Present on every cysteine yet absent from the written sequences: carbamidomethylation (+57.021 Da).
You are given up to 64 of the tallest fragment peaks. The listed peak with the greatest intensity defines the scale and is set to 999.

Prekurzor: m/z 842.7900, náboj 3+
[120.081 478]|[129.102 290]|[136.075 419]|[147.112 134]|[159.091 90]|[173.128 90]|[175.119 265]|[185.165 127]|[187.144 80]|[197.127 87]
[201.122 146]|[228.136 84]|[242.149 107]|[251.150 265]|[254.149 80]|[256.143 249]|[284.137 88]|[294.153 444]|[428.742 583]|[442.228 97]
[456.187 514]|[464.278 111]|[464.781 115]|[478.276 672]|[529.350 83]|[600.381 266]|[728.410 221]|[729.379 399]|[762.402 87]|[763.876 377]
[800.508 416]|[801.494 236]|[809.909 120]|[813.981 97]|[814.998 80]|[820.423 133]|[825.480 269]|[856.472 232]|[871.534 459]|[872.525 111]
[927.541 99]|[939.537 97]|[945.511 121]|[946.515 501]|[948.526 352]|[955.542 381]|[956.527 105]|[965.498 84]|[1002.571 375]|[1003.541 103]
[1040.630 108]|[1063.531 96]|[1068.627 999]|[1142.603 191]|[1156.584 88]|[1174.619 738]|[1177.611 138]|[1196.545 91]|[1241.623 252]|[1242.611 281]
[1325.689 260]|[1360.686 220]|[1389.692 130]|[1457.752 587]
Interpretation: IGLIHGHQVIPWGDMASLALLQR isolated at M+1 (good, 90%)
Modified residues: none; Formula: C115H185N33O29S; Theoretical neutral mass: 2524.3737 Da; Share of listed intensity explained: 53%; Bonds covered: 11 of 22; From protein: Vacuolar protein sorting-associated protein 29 (VPS29, Q9UBQ0); Order not fixed by the main ion series: I1-H7, G13-D14, A16-L18, L20-Q22
Annotated peaks: 159.091 is imm. W, 173.128 is int SL-CO, 175.119 is y1, 201.122 is int SL, 242.149 is int LQ, 251.150 is int IH, 256.143 is int PW-CO, 284.137 is int PW, 428.742 is b8++, 456.187 is int PWGD, 478.276 is b9++, 529.350 is y4, 600.381 is y5, 728.410 is b7, 729.379 is y13++, 762.402 is b14++, 856.472 is b8, 871.534 is y8, 955.542 is b9, 1002.571 is y9, 1040.630 is a10, 1068.627 is b10, 1174.619 is y11, 1360.686 is y12, 1457.752 is y13

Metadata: The analysed material came from Homo sapiens. Conditions of this sample: run type: fraction series; strain: HEK293; material: cells; dose: 1 mg peptide; fraction: 06. The digesting enzyme was trypsin. The spectra were recorded with HCD fragmentation.